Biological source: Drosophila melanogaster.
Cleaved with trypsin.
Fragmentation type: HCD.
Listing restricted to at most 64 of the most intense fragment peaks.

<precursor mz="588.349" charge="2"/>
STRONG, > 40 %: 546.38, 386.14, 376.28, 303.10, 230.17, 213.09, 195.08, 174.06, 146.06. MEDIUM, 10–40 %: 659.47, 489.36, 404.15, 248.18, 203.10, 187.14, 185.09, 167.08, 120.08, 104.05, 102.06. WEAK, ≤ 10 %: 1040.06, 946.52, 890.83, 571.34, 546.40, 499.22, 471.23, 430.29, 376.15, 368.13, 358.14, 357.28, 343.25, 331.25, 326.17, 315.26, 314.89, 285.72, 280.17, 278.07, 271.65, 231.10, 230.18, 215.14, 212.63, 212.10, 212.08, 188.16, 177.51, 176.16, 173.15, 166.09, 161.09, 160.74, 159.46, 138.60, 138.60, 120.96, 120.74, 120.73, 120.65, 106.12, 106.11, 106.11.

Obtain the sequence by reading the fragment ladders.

With m/z 588.349 and charge 2+, the precursor has a neutral mass of 1174.683 Da.

The y series goes from the C-terminus, and its starting value is water plus a proton (19.018):
y1 376.28: +357.26 = K(+229.16)
y2 489.36: +113.08 = L/I
y3 546.38: +57.02 = G
y4 659.47: +113.09 = L/I
Subtracting the last y ion from MH+: 516.22 = an unread stretch

Take a proton (1.007) as the start and read the b series from the N-terminus:
b1 174.06: +173.05 = M with the terminal +42.01
b2 303.10: +129.04 = E
b3 404.15: +101.05 = T

b 404.15 plus y 659.47 differs from the neutral mass plus two protons by 113.08 = L/I

The matched peptide reads (+42.01)-METLLGIK(+229.16) and has a calculated mass of 1174.683 Da. The steps do not tell L from I, so the letters chosen there are not shown by the ladders.

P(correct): 95%
Peak assignments: 102.06 [immonium E] | 104.05 [immonium M] | 146.06 [a1] | 174.06 [b1] | 187.14 [int TL-CO] | 203.10 [int ET-CO] | 213.09 [int ET-H2O] | 215.14 [int TL] | 230.17 [tag ion] | 231.10 [int ET] | 303.10 [b2] | 376.15 [a3] | 376.28 [y1] | 386.14 [b3-H2O] | 404.15 [b3] | 489.36 [y2] | 499.22 [b4-H2O] | 546.38 [y3] | 659.47 [y4]